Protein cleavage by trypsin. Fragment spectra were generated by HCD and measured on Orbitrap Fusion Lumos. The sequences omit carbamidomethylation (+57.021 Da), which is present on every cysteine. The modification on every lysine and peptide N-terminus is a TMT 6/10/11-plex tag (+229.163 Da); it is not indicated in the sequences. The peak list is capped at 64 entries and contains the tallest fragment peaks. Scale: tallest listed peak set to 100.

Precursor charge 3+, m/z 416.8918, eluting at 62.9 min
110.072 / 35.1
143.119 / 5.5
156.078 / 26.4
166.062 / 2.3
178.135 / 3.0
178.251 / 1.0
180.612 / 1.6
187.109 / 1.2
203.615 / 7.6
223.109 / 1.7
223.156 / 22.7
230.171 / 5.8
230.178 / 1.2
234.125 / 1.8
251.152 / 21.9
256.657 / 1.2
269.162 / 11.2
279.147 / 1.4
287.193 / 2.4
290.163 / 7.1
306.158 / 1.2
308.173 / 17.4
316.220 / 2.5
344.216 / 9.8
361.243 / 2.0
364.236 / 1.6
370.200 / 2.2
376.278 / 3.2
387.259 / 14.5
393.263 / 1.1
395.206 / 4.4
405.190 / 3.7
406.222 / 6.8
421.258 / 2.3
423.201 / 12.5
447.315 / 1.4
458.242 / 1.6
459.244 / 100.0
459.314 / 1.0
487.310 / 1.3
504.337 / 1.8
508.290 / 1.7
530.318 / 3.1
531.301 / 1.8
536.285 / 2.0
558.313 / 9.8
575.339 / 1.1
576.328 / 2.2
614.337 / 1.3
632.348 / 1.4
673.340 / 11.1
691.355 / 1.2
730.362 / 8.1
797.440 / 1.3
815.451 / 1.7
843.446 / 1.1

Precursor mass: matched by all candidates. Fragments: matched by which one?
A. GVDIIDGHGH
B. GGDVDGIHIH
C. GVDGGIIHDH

GGDVDGIHIH, candidate B. Compare the matched b and y ions: 2 for A, 13 for B and 4 for C.

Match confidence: 99%
Labelled peaks: 156.078 y1 +H; 269.162 y2 +I; 406.222 y3 +H; 203.615 y3^2+; 576.328 y5 +GI; 691.355 y6 +D; 287.193 b1 +G; 344.216 b2 +G; 459.244 b3 +D; 558.313 b4 +V; 673.340 b5 +D; 730.362 b6 +G; 843.446 b7 +I; 251.152 y2-H2O; 316.220 a2; 530.318 a4; 815.451 a7; 308.173 internal GIH; 364.236 internal IHI; 421.258 internal GIHI; 423.201 internal DGIH; 110.072 immonium H; 230.171 whole tag